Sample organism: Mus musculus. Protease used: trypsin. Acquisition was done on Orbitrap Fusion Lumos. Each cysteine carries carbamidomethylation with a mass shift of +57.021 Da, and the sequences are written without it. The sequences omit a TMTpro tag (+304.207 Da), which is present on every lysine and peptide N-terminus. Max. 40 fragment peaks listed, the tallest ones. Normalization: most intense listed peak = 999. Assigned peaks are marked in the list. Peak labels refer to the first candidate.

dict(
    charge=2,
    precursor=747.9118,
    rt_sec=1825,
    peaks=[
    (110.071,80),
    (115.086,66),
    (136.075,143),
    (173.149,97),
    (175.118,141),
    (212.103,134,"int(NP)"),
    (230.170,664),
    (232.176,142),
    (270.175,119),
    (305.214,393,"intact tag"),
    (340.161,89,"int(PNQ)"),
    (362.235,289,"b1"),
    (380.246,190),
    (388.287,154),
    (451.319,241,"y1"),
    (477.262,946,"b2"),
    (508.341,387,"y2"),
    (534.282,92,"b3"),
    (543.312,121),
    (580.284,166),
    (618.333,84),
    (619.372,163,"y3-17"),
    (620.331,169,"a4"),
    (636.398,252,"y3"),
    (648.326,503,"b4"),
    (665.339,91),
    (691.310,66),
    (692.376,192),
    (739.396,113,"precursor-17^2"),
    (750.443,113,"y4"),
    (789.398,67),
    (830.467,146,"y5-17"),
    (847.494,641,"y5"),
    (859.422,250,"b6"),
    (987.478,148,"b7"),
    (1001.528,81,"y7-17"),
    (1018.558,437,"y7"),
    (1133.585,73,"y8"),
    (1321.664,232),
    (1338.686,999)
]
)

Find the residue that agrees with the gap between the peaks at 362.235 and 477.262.
Measured gap 115.027 versus residue mass 115.027: a match to aspartate (D).

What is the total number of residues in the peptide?
9 residues long.

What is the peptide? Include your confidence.
GDGNPNQGK [firm]

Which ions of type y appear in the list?
y1, y2, y3, y4, y5, y7 and y8.

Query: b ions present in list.
b1, b2, b3, b4, b6 and b7.